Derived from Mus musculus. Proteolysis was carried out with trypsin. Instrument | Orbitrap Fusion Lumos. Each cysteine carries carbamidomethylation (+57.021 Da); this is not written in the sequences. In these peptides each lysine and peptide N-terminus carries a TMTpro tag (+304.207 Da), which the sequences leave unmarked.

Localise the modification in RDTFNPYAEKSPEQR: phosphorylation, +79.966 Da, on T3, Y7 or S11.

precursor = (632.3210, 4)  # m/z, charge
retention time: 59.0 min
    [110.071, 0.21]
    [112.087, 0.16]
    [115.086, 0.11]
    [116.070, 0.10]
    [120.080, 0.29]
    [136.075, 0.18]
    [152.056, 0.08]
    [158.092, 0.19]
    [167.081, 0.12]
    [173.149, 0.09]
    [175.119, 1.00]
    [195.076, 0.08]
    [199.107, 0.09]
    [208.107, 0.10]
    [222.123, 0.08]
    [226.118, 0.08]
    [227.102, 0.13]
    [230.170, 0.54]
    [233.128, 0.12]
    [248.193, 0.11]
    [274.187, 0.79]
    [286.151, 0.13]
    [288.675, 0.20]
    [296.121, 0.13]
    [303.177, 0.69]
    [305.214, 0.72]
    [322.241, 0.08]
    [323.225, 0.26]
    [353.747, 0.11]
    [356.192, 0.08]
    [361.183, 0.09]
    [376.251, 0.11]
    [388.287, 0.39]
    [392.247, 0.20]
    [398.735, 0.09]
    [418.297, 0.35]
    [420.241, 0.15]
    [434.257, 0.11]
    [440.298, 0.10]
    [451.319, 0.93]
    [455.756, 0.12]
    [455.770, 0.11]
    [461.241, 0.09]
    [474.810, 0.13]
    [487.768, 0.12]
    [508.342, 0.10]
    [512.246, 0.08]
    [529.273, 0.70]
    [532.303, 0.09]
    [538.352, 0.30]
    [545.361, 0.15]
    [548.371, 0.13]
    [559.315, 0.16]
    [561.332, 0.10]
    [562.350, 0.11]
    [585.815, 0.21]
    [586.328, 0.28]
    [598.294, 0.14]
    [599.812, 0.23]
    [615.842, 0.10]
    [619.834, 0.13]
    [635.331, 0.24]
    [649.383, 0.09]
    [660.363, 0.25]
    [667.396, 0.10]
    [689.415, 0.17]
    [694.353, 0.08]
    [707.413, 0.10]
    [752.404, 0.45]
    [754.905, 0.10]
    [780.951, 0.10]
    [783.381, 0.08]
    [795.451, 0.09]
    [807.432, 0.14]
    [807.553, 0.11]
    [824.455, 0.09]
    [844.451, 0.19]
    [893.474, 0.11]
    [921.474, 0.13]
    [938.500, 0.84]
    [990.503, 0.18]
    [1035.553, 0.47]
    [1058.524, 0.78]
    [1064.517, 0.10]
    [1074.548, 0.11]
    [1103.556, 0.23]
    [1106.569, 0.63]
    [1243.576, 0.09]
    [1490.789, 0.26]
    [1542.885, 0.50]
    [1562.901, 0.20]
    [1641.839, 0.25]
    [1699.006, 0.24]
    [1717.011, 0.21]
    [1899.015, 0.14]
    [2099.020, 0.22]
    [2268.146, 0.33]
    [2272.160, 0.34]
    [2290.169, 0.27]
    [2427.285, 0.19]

S11 bears the modification, and the peptide is RDTFNPYAEKS[+79.9663]PEQR. Ion(s) b7^2 at 599.812 and b8^2 at 635.331: match for S11, no match for Y7. Judged by b8^2 at 635.331, b5 at 938.500 and b6 at 1035.553, the fit is to S11 and not to T3.

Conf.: high
Peak identities:
m/z 175.119: y1
m/z 938.500: b5
m/z 305.214: intact tag
m/z 529.273: y4
m/z 303.177: y2
m/z 1035.553: b6
m/z 120.080: imm F
m/z 1490.789: y10-98
m/z 660.363: b3-17
m/z 635.331: b8^2
m/z 599.812: b7^2
m/z 288.675: b2^2
m/z 158.092: y1-17
m/z 136.075: imm Y
m/z 990.503: b11-18^2
m/z 559.315: b2-17
m/z 112.087: imm R-17
m/z 807.432: b4-17
m/z 598.294: y5-98
m/z 921.474: b5-17
m/z 286.151: y2-17
m/z 615.842: y8-98^2
m/z 824.455: b4
m/z 461.241: b5-17^2
m/z 512.246: y4-17